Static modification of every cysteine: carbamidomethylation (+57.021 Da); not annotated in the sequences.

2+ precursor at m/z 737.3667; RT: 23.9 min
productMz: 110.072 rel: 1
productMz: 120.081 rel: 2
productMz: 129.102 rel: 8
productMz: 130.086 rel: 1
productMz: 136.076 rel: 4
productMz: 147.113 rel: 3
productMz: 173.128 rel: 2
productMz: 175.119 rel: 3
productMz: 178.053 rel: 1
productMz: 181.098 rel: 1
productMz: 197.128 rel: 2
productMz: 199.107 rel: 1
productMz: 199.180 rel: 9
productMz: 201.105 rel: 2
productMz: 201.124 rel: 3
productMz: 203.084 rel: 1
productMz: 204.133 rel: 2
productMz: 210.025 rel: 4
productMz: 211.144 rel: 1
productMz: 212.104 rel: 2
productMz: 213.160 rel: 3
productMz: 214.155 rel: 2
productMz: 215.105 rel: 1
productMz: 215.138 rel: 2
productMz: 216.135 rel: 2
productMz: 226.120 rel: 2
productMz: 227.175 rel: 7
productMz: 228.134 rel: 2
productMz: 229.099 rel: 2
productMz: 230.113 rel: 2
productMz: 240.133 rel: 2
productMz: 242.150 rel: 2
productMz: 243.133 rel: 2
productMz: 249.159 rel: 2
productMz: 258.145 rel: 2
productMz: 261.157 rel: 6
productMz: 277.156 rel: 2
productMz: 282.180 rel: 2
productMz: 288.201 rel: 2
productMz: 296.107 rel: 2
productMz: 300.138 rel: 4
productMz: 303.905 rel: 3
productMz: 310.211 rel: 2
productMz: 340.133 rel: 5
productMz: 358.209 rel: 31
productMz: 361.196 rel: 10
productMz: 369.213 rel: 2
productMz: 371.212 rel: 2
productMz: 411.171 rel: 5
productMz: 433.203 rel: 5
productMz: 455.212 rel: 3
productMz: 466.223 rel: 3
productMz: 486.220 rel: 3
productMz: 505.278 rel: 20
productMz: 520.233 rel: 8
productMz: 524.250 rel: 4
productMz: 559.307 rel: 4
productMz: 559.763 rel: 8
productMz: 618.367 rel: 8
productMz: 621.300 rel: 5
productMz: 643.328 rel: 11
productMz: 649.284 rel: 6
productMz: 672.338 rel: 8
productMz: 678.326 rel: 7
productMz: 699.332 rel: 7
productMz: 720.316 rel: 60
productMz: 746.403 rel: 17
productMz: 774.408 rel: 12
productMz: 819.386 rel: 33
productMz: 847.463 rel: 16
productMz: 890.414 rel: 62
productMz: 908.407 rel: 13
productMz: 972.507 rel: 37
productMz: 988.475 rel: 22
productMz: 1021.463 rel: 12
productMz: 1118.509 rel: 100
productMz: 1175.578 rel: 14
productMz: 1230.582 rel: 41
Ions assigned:
y(1)-H2O 129.102
y(1)-NH3 130.086
y(1) 147.113
a(2) 199.180
internal-PM-CO 201.105
internal-MA 203.084
y(2) 204.133
internal-IE-CO 215.138
b(2) 227.175
internal-PM 229.099
internal-AVA 242.150
internal-IE 243.133
y(3) 261.157
internal-PMA 300.138
y(5) 433.203
y(6) 520.233
y(12)++ 559.763
y(7) 649.284
y(8) 720.316
y(9) 819.386
y(10) 890.414
y(11) 1021.463
y(12) 1118.509
Proposed peptides:
1) IIEPMAVAESGN[Deamidated]GGK	95%
Modified residues: deamidation on N12
Chemical formula: C62H104N16O23S
Precursor error: +0.5 ppm
Matched intensity: 48%
Order taken from the database: G11-N12

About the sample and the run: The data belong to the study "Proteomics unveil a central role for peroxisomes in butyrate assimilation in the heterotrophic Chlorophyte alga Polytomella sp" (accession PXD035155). Organism(s): Polytomella sp. SAG 198.80. Sample details: strain: SAG 198.80; material: cells; medium: HAP medium with acetate (1 gC/L); time: exponential growth phase. Cleaved with trypsin. Analysis was carried out on Q Exactive HF.